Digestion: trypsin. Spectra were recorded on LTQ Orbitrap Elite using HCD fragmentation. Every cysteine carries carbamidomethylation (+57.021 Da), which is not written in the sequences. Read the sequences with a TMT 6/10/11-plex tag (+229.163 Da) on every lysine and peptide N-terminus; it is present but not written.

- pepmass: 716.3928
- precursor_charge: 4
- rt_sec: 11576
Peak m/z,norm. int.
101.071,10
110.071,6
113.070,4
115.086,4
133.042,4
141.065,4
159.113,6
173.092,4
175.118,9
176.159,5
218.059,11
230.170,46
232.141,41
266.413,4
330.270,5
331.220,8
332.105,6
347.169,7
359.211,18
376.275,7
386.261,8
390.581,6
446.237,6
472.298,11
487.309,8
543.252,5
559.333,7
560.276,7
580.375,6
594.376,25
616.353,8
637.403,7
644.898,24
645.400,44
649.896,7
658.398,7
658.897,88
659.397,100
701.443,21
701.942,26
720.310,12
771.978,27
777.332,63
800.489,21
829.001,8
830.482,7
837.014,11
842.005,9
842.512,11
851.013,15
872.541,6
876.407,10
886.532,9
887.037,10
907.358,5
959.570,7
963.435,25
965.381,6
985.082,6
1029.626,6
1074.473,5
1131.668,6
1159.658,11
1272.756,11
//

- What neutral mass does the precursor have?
  Applying (m/z − 1.00728) × 4 yields 2861.542 Da.

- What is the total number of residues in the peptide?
  Residue count: 23.

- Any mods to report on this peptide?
  No.

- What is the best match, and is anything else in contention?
  ELSGTIKEILGTAQSVGCNVDGR
Probability correct: 0.99

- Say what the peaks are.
  175.118 y1
232.141 y2
347.169 y3
446.237 y4
560.276 y5
720.310 y6
777.332 y7
876.407 y8
963.435 y9
359.211 b1
472.298 b2
559.333 b3
616.353 b4
830.482 b6
594.376 b7^2
658.897 b8^2
771.978 b10^2
800.489 b11^2
851.013 b12^2
886.532 b13^2
543.252 y5-NH3
1074.473 y10-NH3
649.896 b8-H2O^2
842.005 b12-H2O^2
842.512 b12-NH3^2
985.082 b15-H2O^2
331.220 a1
173.092 internal TA
218.059 internal GC
332.105 internal GCN
487.309 internal KE
701.443 internal TIKE
101.071 Q immonium
133.042 C(cam) immonium
230.170 whole tag
659.397 b8^2 13C
887.037 b13^2 13C

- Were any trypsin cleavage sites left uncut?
  Number missed: 1, directly after K7.

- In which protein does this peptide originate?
  Large ribosomal subunit protein uL11 (Rpl12, P35979), residues 124 to 146.

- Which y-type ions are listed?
  y1, y2, y3, y4, y5, y6, y7, y8 and y9.

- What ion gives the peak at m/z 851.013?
  Ion b12^2 is the peak at m/z 851.013: the first 12 residues (ELSGTIKEILGT), charge 2+.